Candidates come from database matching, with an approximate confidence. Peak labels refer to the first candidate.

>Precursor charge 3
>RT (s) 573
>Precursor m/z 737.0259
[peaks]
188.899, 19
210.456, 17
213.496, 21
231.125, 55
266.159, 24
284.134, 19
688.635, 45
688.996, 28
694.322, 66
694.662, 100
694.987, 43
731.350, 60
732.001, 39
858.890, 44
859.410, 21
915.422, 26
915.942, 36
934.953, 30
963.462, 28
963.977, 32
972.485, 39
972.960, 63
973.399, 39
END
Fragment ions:
284.134 y2
858.890 y15²⁺
915.422 y16²⁺
694.322 y18³⁺
266.159 b2
934.953 b16²⁺
963.462 b17²⁺
731.350 precursor-NH3³⁺
694.662 y18³⁺ iso1
694.987 y18³⁺ iso2
963.977 b17²⁺ iso1
Candidate: KHNLGHGHKHERDQGHGHQ (confidence 90%)
Monoisotopic mass: 2208.0546 Da
Explained intensity: 53%
Bond coverage: 6 of 18
Protein: Kininogen-1 (KNG1, P01042)
Location: 438-456
Organism: Homo sapiens
Precursor neutral mass: 2208.056 Da
Order taken from the database: G5-H16, H18-Q19

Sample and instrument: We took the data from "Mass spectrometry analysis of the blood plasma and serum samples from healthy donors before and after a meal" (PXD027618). The sample was taken from Homo sapiens. Recorded for this sample: material: blood serum; clinical group: healthy; extract: endogenous peptides (below 10 kDa ultrafiltrate, C18 desalted). Digestion enzyme: none used. Mass spectrometer used: Q Exactive HF.